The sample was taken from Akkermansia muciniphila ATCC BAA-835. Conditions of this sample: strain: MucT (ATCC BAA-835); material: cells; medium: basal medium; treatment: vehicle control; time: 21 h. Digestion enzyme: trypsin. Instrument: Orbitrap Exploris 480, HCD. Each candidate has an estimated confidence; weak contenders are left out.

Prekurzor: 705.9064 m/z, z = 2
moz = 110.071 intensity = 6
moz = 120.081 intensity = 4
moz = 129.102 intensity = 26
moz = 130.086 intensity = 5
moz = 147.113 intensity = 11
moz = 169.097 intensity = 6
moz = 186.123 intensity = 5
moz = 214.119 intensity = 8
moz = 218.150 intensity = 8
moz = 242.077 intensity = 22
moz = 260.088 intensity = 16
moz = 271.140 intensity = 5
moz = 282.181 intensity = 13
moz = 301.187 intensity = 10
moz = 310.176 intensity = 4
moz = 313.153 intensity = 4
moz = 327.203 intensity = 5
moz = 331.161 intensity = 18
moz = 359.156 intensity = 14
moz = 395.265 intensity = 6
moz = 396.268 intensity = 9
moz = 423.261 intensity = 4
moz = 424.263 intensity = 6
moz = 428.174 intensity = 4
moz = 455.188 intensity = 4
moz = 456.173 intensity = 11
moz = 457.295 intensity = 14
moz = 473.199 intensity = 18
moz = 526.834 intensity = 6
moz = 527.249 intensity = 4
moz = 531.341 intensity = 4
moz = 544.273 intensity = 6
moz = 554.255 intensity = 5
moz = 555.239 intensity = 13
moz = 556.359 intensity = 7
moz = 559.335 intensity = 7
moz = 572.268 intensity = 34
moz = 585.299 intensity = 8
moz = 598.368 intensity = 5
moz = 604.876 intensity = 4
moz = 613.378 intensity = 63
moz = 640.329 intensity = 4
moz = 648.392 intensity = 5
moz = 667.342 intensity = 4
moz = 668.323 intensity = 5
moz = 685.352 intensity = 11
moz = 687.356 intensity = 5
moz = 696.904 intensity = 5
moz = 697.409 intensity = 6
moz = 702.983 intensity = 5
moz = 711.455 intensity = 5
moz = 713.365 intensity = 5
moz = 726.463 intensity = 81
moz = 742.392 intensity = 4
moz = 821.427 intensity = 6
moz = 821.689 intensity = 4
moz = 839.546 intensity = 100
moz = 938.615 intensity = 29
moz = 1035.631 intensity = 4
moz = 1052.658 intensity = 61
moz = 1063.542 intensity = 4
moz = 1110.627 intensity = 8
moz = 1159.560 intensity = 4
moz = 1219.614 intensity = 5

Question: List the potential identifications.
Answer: DSGVNVIIGVRPGK, almost certain

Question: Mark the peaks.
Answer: 147.11 -> y1 | 301.19 -> y3 | 556.36 -> y5 | 613.38 -> y6 | 726.46 -> y7 | 839.55 -> y8 | 938.62 -> y9 | 1052.66 -> y10 | 526.83 -> y10^2 | 604.88 -> y12^2 | 648.39 -> y13^2 | 260.09 -> b3 | 359.16 -> b4 | 473.20 -> b5 | 572.27 -> b6 | 685.35 -> b7 | 1110.63 -> b11 | 129.10 -> y1-H2O | 130.09 -> y1-NH3 | 186.12 -> y2-H2O | 1035.63 -> y10-NH3 | 242.08 -> b3-H2O | 455.19 -> b5-H2O | 456.17 -> b5-NH3 | 554.26 -> b6-H2O | 555.24 -> b6-NH3 | 667.34 -> b7-H2O | 668.32 -> b7-NH3 | 331.16 -> a4 | 544.27 -> a6 | 696.90 -> parent-H2O^2 | 214.12 -> VN internal | 271.14 -> GVN internal | 327.20 -> NVI internal | 697.41 -> parent-H2O^2+i

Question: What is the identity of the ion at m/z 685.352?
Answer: m/z 685.352 is labelled b7, which refers to the first 7 residues (DSGVNVI), charge 1+.

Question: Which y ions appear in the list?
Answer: y1, y3, y5, y6, y7, y8, y9, y10, y12 and y13.

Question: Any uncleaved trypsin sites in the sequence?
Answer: It has none.

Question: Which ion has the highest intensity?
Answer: That peak, m/z 839.546, is y8: the last 8 residues (IIGVRPGK), charge 1+.